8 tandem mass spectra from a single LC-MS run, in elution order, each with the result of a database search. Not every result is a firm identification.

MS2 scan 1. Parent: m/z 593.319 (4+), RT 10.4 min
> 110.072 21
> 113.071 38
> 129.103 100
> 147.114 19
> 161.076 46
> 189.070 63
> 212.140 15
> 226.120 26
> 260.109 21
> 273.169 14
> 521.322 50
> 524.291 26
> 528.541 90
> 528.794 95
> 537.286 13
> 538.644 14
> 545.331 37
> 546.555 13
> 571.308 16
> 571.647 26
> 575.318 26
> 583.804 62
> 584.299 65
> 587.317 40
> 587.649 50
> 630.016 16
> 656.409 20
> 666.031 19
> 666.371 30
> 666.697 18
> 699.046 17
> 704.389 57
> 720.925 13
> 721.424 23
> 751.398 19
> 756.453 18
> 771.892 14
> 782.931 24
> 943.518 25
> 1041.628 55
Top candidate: GMAPQGTDTAEAAKPVTAKPVTTK
Estimated confidence: probable, 90%
Calculated mass: 2369.2261 Da
Backbone bonds with an ion: 9 of 23
Protein's organism: Acididesulfobacillus acetoxydans
Neutral mass: 2369.247 Da
Identified fragments:
m/z 129.103: y1-H2O
m/z 147.114: y1
m/z 161.076: a2
m/z 189.070: b2
m/z 260.109: b3
m/z 273.169: y5²⁺
m/z 521.322: y10²⁺
m/z 528.541: y21⁴⁺
m/z 528.794: y21⁴⁺ M+1
m/z 545.331: y5
m/z 656.409: y13²⁺
m/z 704.389: y21³⁺
m/z 720.925: y14²⁺
m/z 721.424: y14²⁺ M+1
m/z 756.453: y15²⁺
m/z 943.518: y19²⁺
m/z 1041.628: y10

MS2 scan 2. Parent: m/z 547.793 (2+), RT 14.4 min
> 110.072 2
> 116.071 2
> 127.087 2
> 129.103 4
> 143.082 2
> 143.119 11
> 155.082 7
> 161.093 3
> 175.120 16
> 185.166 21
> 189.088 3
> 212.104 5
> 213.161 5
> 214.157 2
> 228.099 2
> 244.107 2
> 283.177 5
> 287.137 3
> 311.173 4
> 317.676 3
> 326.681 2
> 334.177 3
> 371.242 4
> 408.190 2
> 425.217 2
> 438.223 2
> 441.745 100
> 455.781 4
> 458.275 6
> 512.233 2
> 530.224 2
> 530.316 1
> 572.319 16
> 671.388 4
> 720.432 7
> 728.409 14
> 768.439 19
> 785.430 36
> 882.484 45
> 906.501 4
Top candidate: STGEPVYLTK
Estimated confidence: uncertain, 60%
Neutral mass: 1093.571 Da
Identified fragments:
m/z 129.103: y1-H2O
m/z 161.093: a2
m/z 189.088: b2
m/z 228.099: b3-H2O
m/z 720.432: y6
m/z 906.501: y8
Probably co-isolated: VIPGGVNSPVR, 2+, precursor 547.82. Ions: y1 175.120, b2 213.161, y3 371.242, y4 458.275, y5 572.319, y6 671.388, y7 728.409, y8 785.430, y9 882.484

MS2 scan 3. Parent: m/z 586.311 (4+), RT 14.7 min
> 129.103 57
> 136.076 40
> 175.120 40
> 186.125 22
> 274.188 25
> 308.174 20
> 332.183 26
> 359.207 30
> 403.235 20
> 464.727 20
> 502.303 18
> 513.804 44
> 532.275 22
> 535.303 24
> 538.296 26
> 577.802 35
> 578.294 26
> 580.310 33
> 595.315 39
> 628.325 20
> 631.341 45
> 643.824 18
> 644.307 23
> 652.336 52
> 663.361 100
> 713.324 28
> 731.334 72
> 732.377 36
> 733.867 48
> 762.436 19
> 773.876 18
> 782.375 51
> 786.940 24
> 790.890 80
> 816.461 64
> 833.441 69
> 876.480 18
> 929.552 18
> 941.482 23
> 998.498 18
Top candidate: VAHINQVNYNNGGKTSLEEVR
Estimated confidence: probable, 90%
Calculated mass: 2341.1775 Da
Backbone bonds with an ion: 13 of 20
Protein's organism: Acididesulfobacillus acetoxydans
Neutral mass: 2341.215 Da
Identified fragments:
m/z 136.076: immonium Y
m/z 175.120: y1
m/z 186.125: internal GK
m/z 274.188: y2
m/z 308.174: b3
m/z 332.183: b6²⁺
m/z 403.235: y3
m/z 532.275: y4
m/z 535.303: b5
m/z 538.296: y10²⁺
m/z 595.315: y11²⁺
m/z 628.325: y5-NH3
m/z 643.824: y12-NH3²⁺
m/z 652.336: y12²⁺
m/z 663.361: b6
m/z 733.867: y13²⁺
m/z 762.436: b7
m/z 782.375: y14-NH3²⁺
m/z 790.890: y14²⁺
m/z 833.441: y7
m/z 876.480: b8

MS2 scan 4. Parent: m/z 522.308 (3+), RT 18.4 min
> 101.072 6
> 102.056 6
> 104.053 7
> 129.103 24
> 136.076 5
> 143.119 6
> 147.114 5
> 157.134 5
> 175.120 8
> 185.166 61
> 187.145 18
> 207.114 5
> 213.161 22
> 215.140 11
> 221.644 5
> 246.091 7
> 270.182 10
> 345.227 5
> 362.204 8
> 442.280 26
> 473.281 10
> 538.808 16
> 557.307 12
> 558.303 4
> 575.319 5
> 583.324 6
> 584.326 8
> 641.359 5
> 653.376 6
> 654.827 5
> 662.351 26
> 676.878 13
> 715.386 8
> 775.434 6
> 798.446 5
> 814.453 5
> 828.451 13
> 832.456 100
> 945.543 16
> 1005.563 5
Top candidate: VLAYLDTVEKAKSK
Estimated confidence: probable, 90%
Calculated mass: 1563.8872 Da
Backbone bonds with an ion: 4 of 13
Protein's organism: Acididesulfobacillus acetoxydans
Neutral mass: 1563.902 Da
Identified fragments:
m/z 102.056: immonium E
m/z 129.103: y1-H2O
m/z 136.076: immonium Y
m/z 147.114: y1
m/z 185.166: a2
m/z 213.161: b2
m/z 558.303: b10-NH3²⁺
m/z 641.359: y11²⁺
m/z 676.878: y12²⁺
m/z 1005.563: y9

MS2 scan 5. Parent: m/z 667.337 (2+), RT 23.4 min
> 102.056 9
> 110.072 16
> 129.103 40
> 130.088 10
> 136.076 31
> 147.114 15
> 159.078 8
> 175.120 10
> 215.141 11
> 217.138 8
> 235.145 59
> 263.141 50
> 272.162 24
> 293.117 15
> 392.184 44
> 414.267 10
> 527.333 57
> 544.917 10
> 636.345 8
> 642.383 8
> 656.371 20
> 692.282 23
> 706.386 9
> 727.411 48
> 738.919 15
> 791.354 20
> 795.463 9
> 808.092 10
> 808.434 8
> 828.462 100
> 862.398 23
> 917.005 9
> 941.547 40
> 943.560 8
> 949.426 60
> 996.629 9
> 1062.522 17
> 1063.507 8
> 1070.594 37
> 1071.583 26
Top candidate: SALLSAVTDDEGR
Estimated confidence: secure, 99%
Calculated mass: 1332.6521 Da
Backbone bonds with an ion: 7 of 12
Protein's organism: Acididesulfobacillus acetoxydans
Neutral mass: 1332.659 Da
Identified fragments:
m/z 102.056: immonium E
m/z 159.078: b2
m/z 175.120: y1
m/z 272.162: b3
m/z 642.383: b7
m/z 692.282: y6
m/z 791.354: y7
m/z 862.398: y8
m/z 949.426: y9
m/z 1062.522: y10
Probably co-isolated: VYEITAEPALAR, 2+, precursor 666.87. Ions: b2 263.141, b3 392.184, y5 527.333, y7 727.411, y8 828.462, y9 941.547, y10 1070.594

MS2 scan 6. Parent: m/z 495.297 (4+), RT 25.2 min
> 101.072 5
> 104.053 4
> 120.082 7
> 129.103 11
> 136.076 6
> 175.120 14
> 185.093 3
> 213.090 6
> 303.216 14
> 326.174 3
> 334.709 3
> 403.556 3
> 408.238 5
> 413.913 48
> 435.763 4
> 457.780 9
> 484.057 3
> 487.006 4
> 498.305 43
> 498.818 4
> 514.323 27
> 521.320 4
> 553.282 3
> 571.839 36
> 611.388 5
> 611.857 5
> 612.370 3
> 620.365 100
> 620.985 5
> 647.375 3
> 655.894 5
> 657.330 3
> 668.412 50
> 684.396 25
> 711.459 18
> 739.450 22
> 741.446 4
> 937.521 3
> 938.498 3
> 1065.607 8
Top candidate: RLLDLGAPDIIVRNEKR
Estimated confidence: secure, 99%
Calculated mass: 1977.1483 Da
Backbone bonds with an ion: 9 of 16
Protein's organism: Acididesulfobacillus acetoxydans
Neutral mass: 1977.159 Da
Identified fragments:
m/z 175.120: y1
m/z 185.093: internal PD-CO
m/z 213.090: internal PD
m/z 303.216: y2
m/z 326.174: internal PDI
m/z 334.709: b6²⁺
m/z 413.913: y10³⁺
m/z 457.780: y7²⁺
m/z 498.305: b4
m/z 514.323: y8²⁺
m/z 571.839: y9²⁺
m/z 611.388: b5
m/z 611.857: y10-NH3²⁺
m/z 620.365: y10²⁺
m/z 647.375: y11-NH3²⁺
m/z 668.412: b6
m/z 684.396: y12²⁺
m/z 711.459: a7
m/z 739.450: b7

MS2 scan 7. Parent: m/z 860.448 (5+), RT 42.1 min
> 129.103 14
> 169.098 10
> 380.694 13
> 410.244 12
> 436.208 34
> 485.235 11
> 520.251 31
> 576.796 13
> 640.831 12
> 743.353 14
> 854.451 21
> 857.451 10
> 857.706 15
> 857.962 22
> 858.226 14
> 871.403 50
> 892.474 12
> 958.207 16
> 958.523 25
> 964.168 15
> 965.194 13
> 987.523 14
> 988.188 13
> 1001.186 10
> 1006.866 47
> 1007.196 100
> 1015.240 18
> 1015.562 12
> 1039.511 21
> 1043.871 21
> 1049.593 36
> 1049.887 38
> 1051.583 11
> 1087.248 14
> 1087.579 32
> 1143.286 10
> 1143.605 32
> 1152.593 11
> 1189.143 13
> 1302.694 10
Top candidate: AGERNTNQPALQGASQALDQFKYEIANQLGVQLGGDRPSR
Estimated confidence: uncertain, 60%
Neutral mass: 4297.204 Da
Identified fragments:
m/z 410.244: internal QPAL
m/z 436.208: b8²⁺
m/z 520.251: b10²⁺
m/z 576.796: b11²⁺
m/z 640.831: b12²⁺
m/z 743.353: b7
m/z 857.451: y8
m/z 871.403: b8
m/z 892.474: y24³⁺
m/z 964.168: y26³⁺
m/z 1006.866: y28³⁺
m/z 1007.196: y28³⁺ M+1
m/z 1039.511: b10
m/z 1087.248: y30³⁺
m/z 1087.579: y30³⁺ M+1
m/z 1143.286: y32³⁺
m/z 1152.593: b11
m/z 1302.694: y23²⁺

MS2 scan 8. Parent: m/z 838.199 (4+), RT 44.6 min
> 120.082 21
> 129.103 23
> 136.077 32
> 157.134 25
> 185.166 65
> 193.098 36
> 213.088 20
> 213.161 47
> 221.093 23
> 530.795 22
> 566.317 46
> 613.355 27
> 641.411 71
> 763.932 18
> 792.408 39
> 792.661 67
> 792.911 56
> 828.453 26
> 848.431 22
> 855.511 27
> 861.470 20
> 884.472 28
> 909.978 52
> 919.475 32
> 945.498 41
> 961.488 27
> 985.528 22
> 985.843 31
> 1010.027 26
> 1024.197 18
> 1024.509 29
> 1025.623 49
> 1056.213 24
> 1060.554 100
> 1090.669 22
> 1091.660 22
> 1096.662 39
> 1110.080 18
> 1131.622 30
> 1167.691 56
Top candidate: VLSSGKGIGFNAVTEAYEDMIAAGIVDPAKVAR
Estimated confidence: probable, 90%
Calculated mass: 3348.7388 Da
Backbone bonds with an ion: 14 of 32
Protein's organism: Acididesulfobacillus acetoxydans
Neutral mass: 3348.767 Da
Identified fragments:
m/z 120.082: immonium F
m/z 136.077: immonium Y
m/z 185.166: a2
m/z 213.088: internal DP
m/z 213.161: b2
m/z 530.795: b11²⁺
m/z 566.317: b12²⁺
m/z 641.411: y6
m/z 763.932: y15²⁺
m/z 828.453: y16²⁺
m/z 855.511: y8
m/z 909.978: y17²⁺
m/z 945.498: y18²⁺
m/z 961.488: b19-NH3²⁺
m/z 1010.027: y19²⁺
m/z 1025.623: y10
m/z 1060.554: y20²⁺
m/z 1096.662: y11
m/z 1110.080: y21²⁺
m/z 1131.622: b12
m/z 1167.691: y12

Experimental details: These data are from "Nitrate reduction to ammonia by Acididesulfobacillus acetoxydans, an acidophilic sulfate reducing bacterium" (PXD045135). Origin (species): Acididesulfobacillus acetoxydans. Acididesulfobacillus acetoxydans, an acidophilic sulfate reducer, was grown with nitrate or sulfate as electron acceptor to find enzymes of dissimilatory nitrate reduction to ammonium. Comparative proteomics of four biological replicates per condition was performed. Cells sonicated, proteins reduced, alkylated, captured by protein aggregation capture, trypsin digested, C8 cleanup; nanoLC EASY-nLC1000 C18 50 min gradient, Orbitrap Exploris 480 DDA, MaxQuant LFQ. Sample details: strain: DSM 29876; material: cells; medium: anoxic basal medium with glycerol and yeast extract; time: mid-exponential phase; treatment: sulfate as electron acceptor (20 mM sulfate). Peptides were generated by digestion with trypsin. Instrument = Orbitrap Exploris 480; fragmentation = HCD.